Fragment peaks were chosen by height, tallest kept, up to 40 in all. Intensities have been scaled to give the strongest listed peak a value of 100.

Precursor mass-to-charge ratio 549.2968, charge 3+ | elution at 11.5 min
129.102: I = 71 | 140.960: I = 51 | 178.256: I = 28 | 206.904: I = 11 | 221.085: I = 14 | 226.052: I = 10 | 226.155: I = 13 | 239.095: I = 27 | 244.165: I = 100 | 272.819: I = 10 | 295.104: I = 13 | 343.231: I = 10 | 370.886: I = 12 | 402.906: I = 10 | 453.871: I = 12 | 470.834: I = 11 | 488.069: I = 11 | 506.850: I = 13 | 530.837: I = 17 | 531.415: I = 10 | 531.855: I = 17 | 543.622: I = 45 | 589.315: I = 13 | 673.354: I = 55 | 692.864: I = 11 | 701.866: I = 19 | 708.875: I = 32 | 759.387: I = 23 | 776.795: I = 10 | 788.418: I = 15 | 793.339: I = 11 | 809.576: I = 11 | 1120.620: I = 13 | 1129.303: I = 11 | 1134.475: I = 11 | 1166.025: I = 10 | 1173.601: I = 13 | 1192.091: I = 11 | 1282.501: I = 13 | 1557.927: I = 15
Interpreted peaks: 244.165 (y2 +PK), 343.231 (y3 +V), 788.418 (y7), 589.315 (y11 2+), 673.354 (y13 2+ +PA), 708.875 (y14 2+ +A), 759.387 (y15 2+ +T), 701.866 (b14 2+), 129.102 (y1-H2O), 226.155 (y2-H2O), 692.864 (b14-H2O 2+), 543.622 (precursor-NH3 3+)
Suggested sequence: KTAPASSSKSQTEVPK
Reliability: 0.90
Other candidates: -
Elemental formula: C69H120N20O26; Precursor error: +0.2 ppm; Share of listed intensity explained: 50%; Bond coverage: 7 of 15; Source protein: Proliferation marker protein Ki-67 (MKI67, P46013); Residues: 600-615; Observed mass: 1644.869 Da

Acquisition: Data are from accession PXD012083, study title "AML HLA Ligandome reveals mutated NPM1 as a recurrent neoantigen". The analysed material came from Homo sapiens. Sample conditions: clinical group: acute myeloid leukemia; extract: HLA-bound peptides (immunoprecipitation). Note that the peptides were measured with no protease digestion. Spectra were acquired by HCD fragmentation.